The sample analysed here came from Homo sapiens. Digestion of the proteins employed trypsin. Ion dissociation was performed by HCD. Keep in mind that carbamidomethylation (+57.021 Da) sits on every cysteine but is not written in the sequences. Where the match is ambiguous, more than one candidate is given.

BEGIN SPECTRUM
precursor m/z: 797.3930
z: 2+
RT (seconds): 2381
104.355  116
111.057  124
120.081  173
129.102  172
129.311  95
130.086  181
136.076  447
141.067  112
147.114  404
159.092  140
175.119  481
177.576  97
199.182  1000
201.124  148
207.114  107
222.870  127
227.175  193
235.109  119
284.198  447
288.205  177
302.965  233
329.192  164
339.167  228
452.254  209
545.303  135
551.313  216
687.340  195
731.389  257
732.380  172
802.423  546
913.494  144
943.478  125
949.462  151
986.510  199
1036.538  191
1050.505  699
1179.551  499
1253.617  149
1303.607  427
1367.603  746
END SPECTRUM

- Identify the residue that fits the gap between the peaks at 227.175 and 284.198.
  Gap of 57.023 observed, consistent with residue mass 57.021 for glycine (G).

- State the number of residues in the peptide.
  A total of 13 residues.

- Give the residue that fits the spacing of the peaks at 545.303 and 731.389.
  The observed gap, 186.086, agrees with the residue mass of tryptophan (W), 186.079.

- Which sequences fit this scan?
  LLGMETM[+15.9949]AWQEIR (high, 99%)

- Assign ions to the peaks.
  175.119 = y1 | 288.205 = y2 | 545.303 = y4 | 731.389 = y5 | 802.423 = y6 | 949.462 = y7 | 1050.505 = y8 | 1179.551 = y9 | 1367.603 = y11 | 227.175 = b2 | 284.198 = b3 | 986.510 = y8-CH4SO | 1303.607 = y11-CH4SO | 199.182 = a2 | 159.092 = immonium W

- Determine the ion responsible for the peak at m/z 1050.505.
  m/z 1050.505 is assigned as y8, that is, the last 8 residues (TMAWQEIR), charge 1+.

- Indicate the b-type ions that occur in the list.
  b2 and b3.

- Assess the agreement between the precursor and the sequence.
  The error is +1.5 ppm, given a calculated m/z of 797.3918.

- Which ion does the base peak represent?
  m/z 199.182 represents a2, namely the first 2 residues (LL), charge 1+, minus CO.